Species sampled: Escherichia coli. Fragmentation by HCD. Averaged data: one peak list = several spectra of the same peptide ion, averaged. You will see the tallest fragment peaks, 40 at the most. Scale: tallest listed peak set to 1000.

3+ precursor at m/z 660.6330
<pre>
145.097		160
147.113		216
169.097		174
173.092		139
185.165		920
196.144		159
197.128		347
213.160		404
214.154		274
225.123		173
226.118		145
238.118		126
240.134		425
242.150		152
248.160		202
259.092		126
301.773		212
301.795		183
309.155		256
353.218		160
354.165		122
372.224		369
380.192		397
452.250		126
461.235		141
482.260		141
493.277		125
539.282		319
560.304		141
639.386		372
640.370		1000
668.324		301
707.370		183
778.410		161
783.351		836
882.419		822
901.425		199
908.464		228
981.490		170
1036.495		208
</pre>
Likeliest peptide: VITAS(+79.97)DSSGTVVDESGFTK [doubtful]; alternatively VITASDS(+79.97)SGTVVDESGFTK [doubtful]; alternatively VITASDSS(+79.97)GTVVDESGFTK [doubtful]; alternatively VIT(+79.97)ASDSSGTVVDESGFTK [doubtful]
The fragments leave the site open.
Protein: NADP-specific glutamate dehydrogenase (gdhA, P00370)
Protein positions: 258-276
Taxon: Escherichia coli
Identified fragments, taking the likeliest candidate: {"y1+": 147.11, "y2+": 248.16, "y4+": 452.25, "y5+": 539.28, "y6+": 668.32, "y7+": 783.35, "y8+": 882.42, "y9+": 981.49, "b2+": 213.16, "b10-H3PO4+": 901.43, "a2+": 185.17, "int(TA-CO)": 145.10, "int(TA)": 173.09}